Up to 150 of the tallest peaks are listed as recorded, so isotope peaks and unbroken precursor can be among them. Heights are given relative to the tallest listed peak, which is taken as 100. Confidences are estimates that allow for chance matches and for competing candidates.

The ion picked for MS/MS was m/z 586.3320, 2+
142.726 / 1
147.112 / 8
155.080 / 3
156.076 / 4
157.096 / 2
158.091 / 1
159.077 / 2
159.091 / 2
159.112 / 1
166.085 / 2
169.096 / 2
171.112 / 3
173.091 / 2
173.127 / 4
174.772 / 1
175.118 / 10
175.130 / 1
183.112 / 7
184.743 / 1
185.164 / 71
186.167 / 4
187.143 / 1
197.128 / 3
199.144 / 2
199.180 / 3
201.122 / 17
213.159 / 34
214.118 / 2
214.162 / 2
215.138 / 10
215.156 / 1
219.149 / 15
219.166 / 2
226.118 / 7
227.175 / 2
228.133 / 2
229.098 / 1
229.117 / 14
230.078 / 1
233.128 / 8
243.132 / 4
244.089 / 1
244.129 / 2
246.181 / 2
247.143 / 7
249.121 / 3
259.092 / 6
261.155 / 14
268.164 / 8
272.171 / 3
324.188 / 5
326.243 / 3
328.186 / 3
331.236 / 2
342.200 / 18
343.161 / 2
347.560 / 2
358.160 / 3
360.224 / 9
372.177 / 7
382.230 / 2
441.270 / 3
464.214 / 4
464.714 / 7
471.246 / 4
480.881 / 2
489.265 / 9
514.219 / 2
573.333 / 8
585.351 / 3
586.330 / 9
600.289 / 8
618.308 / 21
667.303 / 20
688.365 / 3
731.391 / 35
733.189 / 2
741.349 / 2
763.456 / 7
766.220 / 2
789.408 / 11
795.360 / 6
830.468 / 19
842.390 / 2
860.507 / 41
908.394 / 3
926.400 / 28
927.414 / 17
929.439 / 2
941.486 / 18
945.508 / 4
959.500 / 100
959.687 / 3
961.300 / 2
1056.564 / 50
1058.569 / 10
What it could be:
1. LVEVIEEVNK (high, 99%)
Calculated monoisotopic mass: 1170.6496 Da
Error: -0.1 ppm
Intensity explained: 54%
Cleavages seen: 9 of 9
Source protein: Shootin-1 (SHTN1, A0MZ66)
Measured neutral mass: 1170.649 Da
Stretches of unproven order: none
Marked peaks: 147.11 y1 | 185.16 a2 | 186.17 a2 13C | 201.12 int VE-CO | 213.16 b2 | 214.12 int VN | 214.16 b2 13C | 215.14 int IE-CO | 229.12 int VE | 243.13 int IE | 244.13 y2-NH3 | 259.09 int EE | 261.16 y2 | 324.19 b3-H2O | 328.19 int VEV | 342.20 b3 | 343.16 int EVN | 358.16 int EEV | 360.22 y3 | 372.18 int IEE | 441.27 b4 | 471.25 y8-H2O²⁺ | 489.27 y4 | 586.33 p²⁺ | 618.31 y5 | 731.39 y6 | 941.49 y8-H2O | 959.50 y8 | 1058.57 y9

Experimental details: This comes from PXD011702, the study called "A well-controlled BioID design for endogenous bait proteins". Species: Homo sapiens. Sample details: strain: HCT116; material: cells; treatment: doxorubicin and biotin; dose: doxorubicin 1 µM; biotin 50 µM; time: 24 h; medium: McCoy's 5A with dialyzed FBS; extract: streptavidin enrichment of biotinylated proteins. Protein cleavage by trypsin. MS/MS acquired on Q Exactive. Note that fragments of known charge are reported as if singly charged.